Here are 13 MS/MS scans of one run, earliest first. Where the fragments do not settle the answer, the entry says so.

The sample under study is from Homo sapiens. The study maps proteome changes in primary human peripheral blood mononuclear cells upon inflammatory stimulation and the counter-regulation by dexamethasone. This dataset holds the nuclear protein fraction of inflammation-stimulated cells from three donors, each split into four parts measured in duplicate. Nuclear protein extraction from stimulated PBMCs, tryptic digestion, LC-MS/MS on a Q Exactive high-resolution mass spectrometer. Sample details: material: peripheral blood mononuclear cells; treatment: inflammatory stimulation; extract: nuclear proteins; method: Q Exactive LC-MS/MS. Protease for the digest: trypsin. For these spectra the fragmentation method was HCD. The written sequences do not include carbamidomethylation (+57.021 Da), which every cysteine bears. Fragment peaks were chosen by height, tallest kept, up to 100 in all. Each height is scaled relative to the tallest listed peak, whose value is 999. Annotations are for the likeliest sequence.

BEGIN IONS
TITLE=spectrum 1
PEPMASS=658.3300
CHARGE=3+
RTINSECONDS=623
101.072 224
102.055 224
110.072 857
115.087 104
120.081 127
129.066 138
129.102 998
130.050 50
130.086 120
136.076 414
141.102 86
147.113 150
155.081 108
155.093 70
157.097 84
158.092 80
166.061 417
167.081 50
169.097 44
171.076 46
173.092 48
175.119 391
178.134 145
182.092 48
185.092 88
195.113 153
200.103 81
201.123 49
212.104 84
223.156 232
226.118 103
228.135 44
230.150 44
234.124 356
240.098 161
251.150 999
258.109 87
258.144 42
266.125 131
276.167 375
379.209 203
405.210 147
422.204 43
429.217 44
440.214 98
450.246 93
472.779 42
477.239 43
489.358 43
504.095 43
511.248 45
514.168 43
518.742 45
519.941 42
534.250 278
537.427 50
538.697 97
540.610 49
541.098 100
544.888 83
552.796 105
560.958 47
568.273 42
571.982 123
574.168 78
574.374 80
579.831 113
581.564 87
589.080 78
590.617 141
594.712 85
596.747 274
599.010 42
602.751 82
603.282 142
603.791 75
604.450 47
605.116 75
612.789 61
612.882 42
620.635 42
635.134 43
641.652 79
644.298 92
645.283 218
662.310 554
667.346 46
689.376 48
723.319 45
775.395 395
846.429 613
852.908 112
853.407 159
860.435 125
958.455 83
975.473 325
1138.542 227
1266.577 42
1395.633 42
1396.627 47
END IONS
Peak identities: 101.072 Imm-Q, 102.055 Imm-E, 110.072 Imm-H, 136.076 Imm-Y, 158.092 y1-NH3, 175.119 y1, 200.103 int QA, 223.156 a2, 230.150 int KE-CO, 240.098 int EQ-H2O, 251.150 b2, 258.109 int EQ, 258.144 int KE, 266.125 int HQ, 276.167 y2, 379.209 b3, 405.210 y3, 450.246 b4, 534.250 y4, 620.635 y15+++, 644.298 y5-H2O, 645.283 y5-NH3, 662.310 y5, 689.376 b6-H2O, 775.395 y6, 846.429 y7, 852.908 y14-H2O++, 853.407 y14-NH3++, 958.455 y8-NH3, 975.473 y8, 1138.542 y9, 1395.633 y11, 1396.627 y11 iso1
Best candidate: LHQAKEQYEALQEETR (0.99)
PTMs: none
Formula: C84H133N25O30

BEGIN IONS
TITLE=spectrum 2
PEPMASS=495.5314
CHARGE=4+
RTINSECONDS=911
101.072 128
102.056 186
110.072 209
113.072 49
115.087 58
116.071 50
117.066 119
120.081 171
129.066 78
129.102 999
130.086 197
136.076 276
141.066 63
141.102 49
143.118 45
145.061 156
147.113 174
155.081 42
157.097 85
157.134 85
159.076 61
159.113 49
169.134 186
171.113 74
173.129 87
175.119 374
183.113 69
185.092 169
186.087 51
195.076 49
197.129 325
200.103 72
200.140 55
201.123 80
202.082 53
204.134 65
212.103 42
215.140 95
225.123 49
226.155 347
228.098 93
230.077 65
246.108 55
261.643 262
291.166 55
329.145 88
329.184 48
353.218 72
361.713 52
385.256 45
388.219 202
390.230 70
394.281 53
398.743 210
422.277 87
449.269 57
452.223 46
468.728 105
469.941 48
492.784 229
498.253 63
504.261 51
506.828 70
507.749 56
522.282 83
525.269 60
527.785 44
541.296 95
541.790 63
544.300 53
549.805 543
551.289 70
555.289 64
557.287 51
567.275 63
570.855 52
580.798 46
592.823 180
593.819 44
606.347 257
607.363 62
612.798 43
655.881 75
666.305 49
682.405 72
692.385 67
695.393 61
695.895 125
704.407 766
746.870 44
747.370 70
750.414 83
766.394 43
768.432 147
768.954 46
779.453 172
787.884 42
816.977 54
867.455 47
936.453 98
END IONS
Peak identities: 117.066 a2, 145.061 b2, 175.119 y1, 228.098 b3-H2O, 246.108 b3, 329.145 b4-H2O, 385.256 y3, 390.230 y7-NH3++, 398.743 y7++, 422.277 int PKPV, 449.269 y8++, 469.941 y13+++, 492.784 y9++, 541.296 y10-NH3++, 549.805 y10++, 606.347 y11++, 655.881 y12++, 682.405 y6-NH3, 695.895 y13-NH3++, 704.407 y13++, 750.414 b8-H2O, 768.432 b8, 779.453 y7-NH3, 816.977 y15++
Best candidate: SGTTPKPVINSTPGRTPLR (0.99)
PTMs: none
Formula: C85H147N27O27

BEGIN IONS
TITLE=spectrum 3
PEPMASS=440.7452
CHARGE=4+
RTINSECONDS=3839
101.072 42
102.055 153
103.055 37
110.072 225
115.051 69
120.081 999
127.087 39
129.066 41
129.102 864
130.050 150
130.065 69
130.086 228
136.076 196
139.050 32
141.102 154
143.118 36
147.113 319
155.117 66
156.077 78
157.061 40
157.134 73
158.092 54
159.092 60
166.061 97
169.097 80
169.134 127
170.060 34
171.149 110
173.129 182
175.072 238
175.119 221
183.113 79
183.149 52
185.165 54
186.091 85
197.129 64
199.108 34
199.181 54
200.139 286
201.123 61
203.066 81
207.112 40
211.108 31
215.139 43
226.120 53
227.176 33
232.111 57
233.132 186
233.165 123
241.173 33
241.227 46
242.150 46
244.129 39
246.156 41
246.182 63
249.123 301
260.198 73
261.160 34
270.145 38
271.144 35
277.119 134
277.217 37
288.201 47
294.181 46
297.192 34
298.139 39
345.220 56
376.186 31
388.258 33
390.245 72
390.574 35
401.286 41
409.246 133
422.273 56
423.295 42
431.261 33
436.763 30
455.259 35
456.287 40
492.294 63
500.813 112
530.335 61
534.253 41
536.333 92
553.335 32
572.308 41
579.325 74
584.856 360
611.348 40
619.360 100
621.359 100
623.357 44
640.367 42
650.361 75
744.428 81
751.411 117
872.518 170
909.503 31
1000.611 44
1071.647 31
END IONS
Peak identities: 101.072 Imm-Q, 102.055 Imm-E, 120.081 Imm-F, 129.102 y1-H2O, 130.086 y1-NH3, 147.113 y1, 175.072 a2, 203.066 b2, 260.198 y2, 297.192 int PAK, 298.139 b3-H2O, 388.258 y3, 390.245 y11+++, 436.763 y8++, 492.294 y9-NH3++, 500.813 y9++, 536.333 y10++, 584.856 y11++, 640.367 y12-H2O++, 872.518 y8, 1000.611 y9, 1071.647 y10
Best candidate: DSIFEPAKGGEKLQIK (0.99)
PTMs: none
Formula: C79H130N20O25

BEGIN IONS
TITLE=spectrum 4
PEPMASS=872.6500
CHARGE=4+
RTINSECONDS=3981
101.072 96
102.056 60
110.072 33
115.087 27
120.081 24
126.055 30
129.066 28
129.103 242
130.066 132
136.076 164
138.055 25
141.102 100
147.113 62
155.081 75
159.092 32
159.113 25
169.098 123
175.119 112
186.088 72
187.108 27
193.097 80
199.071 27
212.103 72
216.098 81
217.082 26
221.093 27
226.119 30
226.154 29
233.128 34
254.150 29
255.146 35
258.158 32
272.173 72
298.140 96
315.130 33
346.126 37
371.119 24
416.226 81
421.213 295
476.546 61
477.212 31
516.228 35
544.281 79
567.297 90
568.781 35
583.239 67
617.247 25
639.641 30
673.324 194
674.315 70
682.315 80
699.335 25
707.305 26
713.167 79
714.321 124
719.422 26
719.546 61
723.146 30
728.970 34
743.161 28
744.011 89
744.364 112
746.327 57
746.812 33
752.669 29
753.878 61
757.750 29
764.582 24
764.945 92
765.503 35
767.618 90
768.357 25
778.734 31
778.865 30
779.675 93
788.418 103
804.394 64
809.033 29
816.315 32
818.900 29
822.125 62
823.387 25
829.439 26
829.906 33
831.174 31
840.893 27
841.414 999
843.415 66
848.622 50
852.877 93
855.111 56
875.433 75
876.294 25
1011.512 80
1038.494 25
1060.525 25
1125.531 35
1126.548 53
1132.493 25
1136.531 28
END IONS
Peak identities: 101.072 Imm-Q, 102.056 Imm-E, 159.092 Imm-W, 159.113 a2, 169.098 b2-H2O, 175.119 y1, 187.108 b2, 255.146 y2-NH3, 272.173 y2, 298.140 b3-H2O, 315.130 int GEQ, 346.126 int SEE, 416.226 y4, 421.213 y8++, 516.228 b5, 544.281 y5, 673.324 y6, 744.364 y7, 840.893 y16-NH3++, 841.414 y8, 1011.512 y10, 1126.548 y11
Best candidate: VSEEAESQQQWDTSKGEQVSQN(deam)GLPAEQGSPR (0.85)
PTMs: deamidation on N22
Formula: C143H223N43O59

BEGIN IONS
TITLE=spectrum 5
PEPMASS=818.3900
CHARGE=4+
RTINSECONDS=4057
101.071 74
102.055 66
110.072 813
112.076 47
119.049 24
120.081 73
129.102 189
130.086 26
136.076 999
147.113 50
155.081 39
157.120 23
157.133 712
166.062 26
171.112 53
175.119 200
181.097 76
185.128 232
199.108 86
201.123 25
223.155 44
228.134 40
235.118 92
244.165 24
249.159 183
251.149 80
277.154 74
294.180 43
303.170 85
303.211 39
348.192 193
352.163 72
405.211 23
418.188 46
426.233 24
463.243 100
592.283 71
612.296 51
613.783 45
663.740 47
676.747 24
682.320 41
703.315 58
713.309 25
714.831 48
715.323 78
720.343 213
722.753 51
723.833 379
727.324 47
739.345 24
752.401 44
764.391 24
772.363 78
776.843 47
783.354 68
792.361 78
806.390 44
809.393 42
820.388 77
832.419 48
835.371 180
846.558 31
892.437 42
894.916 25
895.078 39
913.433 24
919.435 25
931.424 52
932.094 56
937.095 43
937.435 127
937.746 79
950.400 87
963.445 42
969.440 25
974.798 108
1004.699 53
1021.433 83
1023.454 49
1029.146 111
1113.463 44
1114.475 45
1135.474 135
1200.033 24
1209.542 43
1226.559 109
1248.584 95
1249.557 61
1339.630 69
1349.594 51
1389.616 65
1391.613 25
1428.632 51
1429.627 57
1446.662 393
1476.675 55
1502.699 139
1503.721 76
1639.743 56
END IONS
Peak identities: 101.071 Imm-Q, 102.055 Imm-E, 110.072 Imm-H, 136.076 Imm-Y, 157.133 a2, 171.112 int PT-CO, 175.119 y1, 181.097 int PT-H2O, 185.128 b2, 199.108 int PT, 223.155 int LH-CO, 228.134 int LN, 235.118 int HP, 249.159 int LY-CO, 251.149 int LH, 277.154 int LY, 303.211 y2, 348.192 b3, 352.163 y5-NH3++, 418.188 y6++, 426.233 int PTLN, 463.243 y3, 592.283 y4, 612.296 int PTLNAD, 703.315 y5-NH3, 714.831 b12-NH3++, 715.323 y12-NH3++, 720.343 y5, 723.833 y12++, 783.354 y13-H2O++, 792.361 y13++, 835.371 y6, 913.433 y15++, 937.435 y23+++, 950.400 y7, 1021.433 y8, 1135.474 y9, 1349.594 y11, 1428.632 y12-H2O, 1429.627 y12-NH3, 1446.662 y12
Best candidate: ALYLQ(deam)QRPEDETELHPTLNADDQECKR (0.35); else ALYLQQ(deam)RPEDETELHPTLNADDQECKR (0.35); else ALYLQQRPEDETELHPTLNADDQECKR selected as M+1 (0.30)

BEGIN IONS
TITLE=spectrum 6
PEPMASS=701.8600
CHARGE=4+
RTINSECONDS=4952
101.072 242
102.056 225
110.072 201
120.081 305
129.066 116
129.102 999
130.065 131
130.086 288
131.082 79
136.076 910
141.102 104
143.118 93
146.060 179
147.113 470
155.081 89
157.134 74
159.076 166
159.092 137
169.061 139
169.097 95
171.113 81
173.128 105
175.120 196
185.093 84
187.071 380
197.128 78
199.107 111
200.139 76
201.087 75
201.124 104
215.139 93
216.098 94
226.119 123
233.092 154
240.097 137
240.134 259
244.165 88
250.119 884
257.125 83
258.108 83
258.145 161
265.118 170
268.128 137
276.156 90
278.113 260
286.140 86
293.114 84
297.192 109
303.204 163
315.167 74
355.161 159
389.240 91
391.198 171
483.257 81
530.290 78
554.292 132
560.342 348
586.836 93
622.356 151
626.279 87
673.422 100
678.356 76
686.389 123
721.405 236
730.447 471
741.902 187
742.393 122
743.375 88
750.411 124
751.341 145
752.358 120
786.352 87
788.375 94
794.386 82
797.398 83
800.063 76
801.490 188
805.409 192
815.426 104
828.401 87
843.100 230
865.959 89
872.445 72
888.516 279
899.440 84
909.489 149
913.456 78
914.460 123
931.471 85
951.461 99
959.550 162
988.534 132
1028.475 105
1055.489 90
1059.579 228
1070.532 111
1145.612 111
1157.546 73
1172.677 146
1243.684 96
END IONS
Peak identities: 101.072 Imm-Q, 102.056 Imm-E, 129.102 y1-H2O, 130.086 y1-NH3, 136.076 Imm-Y, 147.113 y1, 159.092 Imm-W, 250.119 a2, 258.145 y2-H2O, 276.156 y2, 278.113 b2, 389.240 y3, 391.198 b3, 530.290 y9++, 586.836 y10++, 622.356 y11++, 686.389 y12++, 741.902 y13-NH3++, 743.375 y19+++, 750.411 y13++, 805.409 y20+++, 843.100 y21+++, 988.534 y8, 1059.579 y9, 1172.677 y10, 1243.684 y11
Best candidate: NYLWREENAEQQALAAKREDLEK (0.90)
PTMs: none
Formula: C121H190N36O41

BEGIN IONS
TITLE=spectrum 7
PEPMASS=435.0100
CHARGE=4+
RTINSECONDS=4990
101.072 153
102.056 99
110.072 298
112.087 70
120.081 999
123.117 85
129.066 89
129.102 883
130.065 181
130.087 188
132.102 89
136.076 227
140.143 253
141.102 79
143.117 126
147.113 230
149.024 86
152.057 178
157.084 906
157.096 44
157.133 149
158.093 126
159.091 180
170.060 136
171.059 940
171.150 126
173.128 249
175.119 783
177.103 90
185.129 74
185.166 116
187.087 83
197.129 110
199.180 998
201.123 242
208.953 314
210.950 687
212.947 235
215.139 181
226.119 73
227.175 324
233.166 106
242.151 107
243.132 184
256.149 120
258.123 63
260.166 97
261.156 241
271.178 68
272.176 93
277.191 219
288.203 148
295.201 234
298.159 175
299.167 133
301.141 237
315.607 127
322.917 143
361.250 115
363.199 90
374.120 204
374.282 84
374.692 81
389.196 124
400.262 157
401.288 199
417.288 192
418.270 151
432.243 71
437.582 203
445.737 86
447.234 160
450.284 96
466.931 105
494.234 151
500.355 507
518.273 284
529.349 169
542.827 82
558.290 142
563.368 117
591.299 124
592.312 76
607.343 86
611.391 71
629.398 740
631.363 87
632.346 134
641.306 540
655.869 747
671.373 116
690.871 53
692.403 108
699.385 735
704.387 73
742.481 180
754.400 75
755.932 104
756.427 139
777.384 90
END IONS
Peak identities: 102.056 Imm-E, 110.072 Imm-H, 112.087 Imm-R-NH3, 120.081 Imm-F, 158.093 y1-NH3, 175.119 y1, 199.180 a2, 227.175 b2, 437.582 y10+++, 450.284 y3, 542.827 y8++, 563.368 y4, 607.343 y9++, 655.869 y10++, 690.871 y11-NH3++, 692.403 y5, 699.385 y11++, 755.932 y12++, 756.427 y12++ iso1
Best candidate: ILLSPERVHEIFKR (0.99)
PTMs: none
Formula: C80H133N23O20

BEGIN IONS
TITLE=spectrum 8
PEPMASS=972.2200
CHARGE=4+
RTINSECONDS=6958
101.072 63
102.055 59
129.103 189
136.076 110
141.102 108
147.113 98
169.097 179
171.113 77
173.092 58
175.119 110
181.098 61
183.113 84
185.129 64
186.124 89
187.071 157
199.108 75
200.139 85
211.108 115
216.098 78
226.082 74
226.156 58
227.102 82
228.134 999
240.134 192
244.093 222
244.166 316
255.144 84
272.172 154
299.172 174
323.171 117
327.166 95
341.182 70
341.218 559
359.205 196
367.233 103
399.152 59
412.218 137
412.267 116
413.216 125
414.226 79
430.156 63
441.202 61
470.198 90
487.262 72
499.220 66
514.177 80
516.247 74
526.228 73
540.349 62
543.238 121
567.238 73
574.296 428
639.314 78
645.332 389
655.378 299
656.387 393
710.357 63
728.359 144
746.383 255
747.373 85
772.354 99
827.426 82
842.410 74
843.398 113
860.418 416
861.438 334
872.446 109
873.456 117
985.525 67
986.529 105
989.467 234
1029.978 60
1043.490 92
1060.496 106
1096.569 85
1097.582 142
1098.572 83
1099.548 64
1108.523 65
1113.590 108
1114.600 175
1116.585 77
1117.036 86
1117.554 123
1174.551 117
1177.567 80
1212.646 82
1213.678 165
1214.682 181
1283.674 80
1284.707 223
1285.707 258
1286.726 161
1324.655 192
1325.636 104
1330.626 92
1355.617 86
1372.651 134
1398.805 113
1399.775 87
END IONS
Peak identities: 101.072 Imm-Q, 102.055 Imm-E, 175.119 y1, 200.139 a2, 211.108 b2-NH3, 228.134 b2, 240.134 int APA, 255.144 y2-NH3, 272.172 y2, 299.172 int NLA, 323.171 y6++, 341.182 int PAAT, 341.218 b3, 359.205 y3, 470.198 int PSGNN, 487.262 y4, 574.296 y5, 645.332 y6, 746.383 y7, 842.410 y8-H2O, 843.398 y8-NH3, 860.418 y8, 989.467 y9, 1060.496 y10, 1099.548 b22++, 1108.523 y21-NH3++, 1117.036 y21++, 1174.551 y11, 1355.617 y13-NH3, 1372.651 y13
Best candidate: LNLAPAATTSNEPSGNNPPTHLSLDPTNAENTASQSPR selected as M+1 (0.30); else LNLAPAATTSN(deam)EPSGNNPPTHLSLDPTNAENTASQSPR (0.20); else LNLAPAATTSNEPSGN(deam)NPPTHLSLDPTNAENTASQSPR (0.20); else LNLAPAATTSNEPSGNN(deam)PPTHLSLDPTNAENTASQSPR (0.20)

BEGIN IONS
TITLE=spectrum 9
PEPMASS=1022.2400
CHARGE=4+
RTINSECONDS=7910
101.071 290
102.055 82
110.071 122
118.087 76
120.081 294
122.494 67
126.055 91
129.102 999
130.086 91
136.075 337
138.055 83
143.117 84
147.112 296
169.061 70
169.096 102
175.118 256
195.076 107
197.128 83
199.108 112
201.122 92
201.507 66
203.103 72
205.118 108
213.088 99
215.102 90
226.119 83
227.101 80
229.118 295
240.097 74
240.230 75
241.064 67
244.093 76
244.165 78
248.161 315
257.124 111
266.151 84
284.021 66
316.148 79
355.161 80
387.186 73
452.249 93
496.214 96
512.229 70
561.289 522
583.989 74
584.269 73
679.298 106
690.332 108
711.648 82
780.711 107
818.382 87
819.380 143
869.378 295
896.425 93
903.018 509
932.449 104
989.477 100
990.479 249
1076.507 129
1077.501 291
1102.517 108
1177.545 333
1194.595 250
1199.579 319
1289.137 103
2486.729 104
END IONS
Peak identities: 101.071 Imm-Q, 102.055 Imm-E, 120.081 Imm-F, 129.102 y1-H2O, 130.086 y1-NH3, 147.112 y1, 248.161 y2, 387.186 int SGIE, 561.289 y5, 690.332 y6, 819.380 y7, 932.449 y8, 989.477 y9, 1076.507 y10, 1177.545 y11
Best candidate: KVDLETLKEDSEFTKVEM(ox)DNLDNAQTSGIEEPSETK (0.90)
PTMs: oxidation on M18
Formula: C171H277N43O70S

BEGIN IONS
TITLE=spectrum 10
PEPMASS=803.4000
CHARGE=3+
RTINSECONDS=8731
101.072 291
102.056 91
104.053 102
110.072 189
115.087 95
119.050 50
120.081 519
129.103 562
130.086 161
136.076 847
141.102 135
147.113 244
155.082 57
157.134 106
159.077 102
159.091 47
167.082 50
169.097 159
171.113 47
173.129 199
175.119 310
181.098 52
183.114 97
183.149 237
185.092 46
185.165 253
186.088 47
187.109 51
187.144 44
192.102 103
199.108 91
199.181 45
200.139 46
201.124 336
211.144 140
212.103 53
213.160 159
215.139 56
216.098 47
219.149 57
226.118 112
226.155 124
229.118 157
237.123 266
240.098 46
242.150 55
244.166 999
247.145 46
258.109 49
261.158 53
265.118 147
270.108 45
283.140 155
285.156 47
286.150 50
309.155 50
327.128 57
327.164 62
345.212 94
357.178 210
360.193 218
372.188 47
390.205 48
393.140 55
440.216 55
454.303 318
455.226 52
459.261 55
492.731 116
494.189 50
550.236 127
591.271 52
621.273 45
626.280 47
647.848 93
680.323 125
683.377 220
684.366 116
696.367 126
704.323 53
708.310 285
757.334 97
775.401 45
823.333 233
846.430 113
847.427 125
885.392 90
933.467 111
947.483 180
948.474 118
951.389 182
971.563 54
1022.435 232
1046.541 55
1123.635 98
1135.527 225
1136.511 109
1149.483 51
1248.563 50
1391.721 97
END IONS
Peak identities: 101.072 Imm-Q, 104.053 Imm-M, 129.103 y1-H2O, 130.086 y1-NH3, 136.076 Imm-Y, 147.113 y1, 226.155 y2-H2O, 237.123 a2, 244.166 y2, 265.118 b2, 270.108 int GDP, 309.155 int PTQ-H2O, 327.128 int GGDP, 327.164 int PTQ, 393.140 int YGGD, 454.303 y4, 455.226 int PTQQ, 591.271 b5, 683.377 y7, 846.430 y8, 947.483 y9, 1022.435 b9, 1046.541 y10
Best candidate: YTPTQQGN(deam)MQVLVTYGGDPIPK (0.35); else YTPTQQ(deam)GNMQVLVTYGGDPIPK (0.25); else YTPTQQGNMQ(deam)VLVTYGGDPIPK (0.10); else YTPTQ(deam)QGNMQVLVTYGGDPIPK (0.10)

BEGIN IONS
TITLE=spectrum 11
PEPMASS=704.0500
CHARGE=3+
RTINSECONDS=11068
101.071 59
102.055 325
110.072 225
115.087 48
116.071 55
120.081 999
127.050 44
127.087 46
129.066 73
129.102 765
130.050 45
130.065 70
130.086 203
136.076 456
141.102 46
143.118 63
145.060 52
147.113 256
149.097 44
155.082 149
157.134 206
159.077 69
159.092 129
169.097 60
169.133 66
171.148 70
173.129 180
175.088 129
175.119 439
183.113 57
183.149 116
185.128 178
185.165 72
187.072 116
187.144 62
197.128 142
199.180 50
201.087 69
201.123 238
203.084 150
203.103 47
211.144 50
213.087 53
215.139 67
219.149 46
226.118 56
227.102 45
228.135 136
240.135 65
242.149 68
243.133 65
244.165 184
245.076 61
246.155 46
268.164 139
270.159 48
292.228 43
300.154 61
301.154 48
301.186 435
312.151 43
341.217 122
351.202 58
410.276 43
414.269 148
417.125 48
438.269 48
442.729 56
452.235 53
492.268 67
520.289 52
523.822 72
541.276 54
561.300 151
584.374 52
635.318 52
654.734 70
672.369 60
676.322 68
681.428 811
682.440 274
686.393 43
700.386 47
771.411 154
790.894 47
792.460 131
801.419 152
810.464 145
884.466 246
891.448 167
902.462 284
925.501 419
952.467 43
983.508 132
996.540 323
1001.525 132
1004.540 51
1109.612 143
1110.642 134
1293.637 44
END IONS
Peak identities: 102.055 Imm-E, 129.102 y1-H2O, 130.086 y1-NH3, 147.113 y1, 175.088 a2, 203.084 b2, 244.165 y2, 268.164 int PGL, 300.154 int LAD, 301.186 y3, 341.217 y7++, 414.269 y4, 438.269 int PGLLG, 442.729 b8-H2O++, 492.268 b9-H2O++, 541.276 b5-H2O, 584.374 y6, 672.369 b6, 681.428 y7, 792.460 y8-H2O, 801.419 b7, 810.464 y8, 902.462 b8, 925.501 y9, 996.540 y10, 1001.525 b9, 1109.612 y11
Best candidate: MAVKELETVLADEPGLLGPK (0.90)
PTMs: none
Formula: C94H160N22O30S

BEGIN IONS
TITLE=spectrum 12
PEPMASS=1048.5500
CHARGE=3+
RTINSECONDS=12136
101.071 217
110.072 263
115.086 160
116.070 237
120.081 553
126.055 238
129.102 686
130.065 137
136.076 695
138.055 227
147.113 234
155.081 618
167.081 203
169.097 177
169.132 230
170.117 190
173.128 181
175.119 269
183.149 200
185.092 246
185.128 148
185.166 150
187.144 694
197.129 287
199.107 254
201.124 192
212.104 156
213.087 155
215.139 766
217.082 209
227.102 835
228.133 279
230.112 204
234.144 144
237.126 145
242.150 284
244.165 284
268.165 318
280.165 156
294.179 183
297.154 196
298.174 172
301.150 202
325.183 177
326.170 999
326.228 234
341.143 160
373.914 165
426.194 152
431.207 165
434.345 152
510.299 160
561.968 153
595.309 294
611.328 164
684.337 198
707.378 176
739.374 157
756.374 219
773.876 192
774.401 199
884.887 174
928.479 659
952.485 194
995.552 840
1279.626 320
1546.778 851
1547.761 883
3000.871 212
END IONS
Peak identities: 101.071 Imm-Q, 110.072 Imm-H, 129.102 y1-H2O, 136.076 Imm-Y, 147.113 y1, 187.144 a2, 197.129 b2-H2O, 215.139 b2, 244.165 y2, 268.165 int LPG, 298.174 b3-H2O, 301.150 int ATQ, 326.170 int PEV, 431.207 b4, 595.309 y5, 756.374 b7, 928.479 y8, 1279.626 y11, 1546.778 y14
Best candidate: ITTDPEVLATQLNSLPGLTYSPHVYSTPK selected as M+1 (0.90)
PTMs: none
Formula: C142H224N34O46

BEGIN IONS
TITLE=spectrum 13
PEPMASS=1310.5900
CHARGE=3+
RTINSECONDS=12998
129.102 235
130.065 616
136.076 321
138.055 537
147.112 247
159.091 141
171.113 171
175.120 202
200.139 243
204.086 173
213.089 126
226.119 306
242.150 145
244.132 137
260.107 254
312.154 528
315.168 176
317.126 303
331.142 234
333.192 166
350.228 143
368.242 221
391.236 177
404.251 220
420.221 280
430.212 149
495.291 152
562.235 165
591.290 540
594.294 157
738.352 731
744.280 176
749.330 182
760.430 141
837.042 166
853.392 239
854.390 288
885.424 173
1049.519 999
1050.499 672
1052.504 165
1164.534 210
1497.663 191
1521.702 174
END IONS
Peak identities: 129.102 y1-H2O, 147.112 y1, 159.091 Imm-W, 260.107 b2, 312.154 int DPV, 315.168 int SNL, 317.126 b3, 331.142 int CGL, 333.192 y2, 420.221 y3, 430.212 b4, 591.290 y5, 738.352 y6, 744.280 b7-NH3, 853.392 y7, 854.390 y7 iso1, 1049.519 y9, 1164.534 y10, 1521.702 y13
Best candidate: VCGLCGNFDGIQNNDLTSSNLQVEEDPVDFGNSWK selected as M+1 (0.80)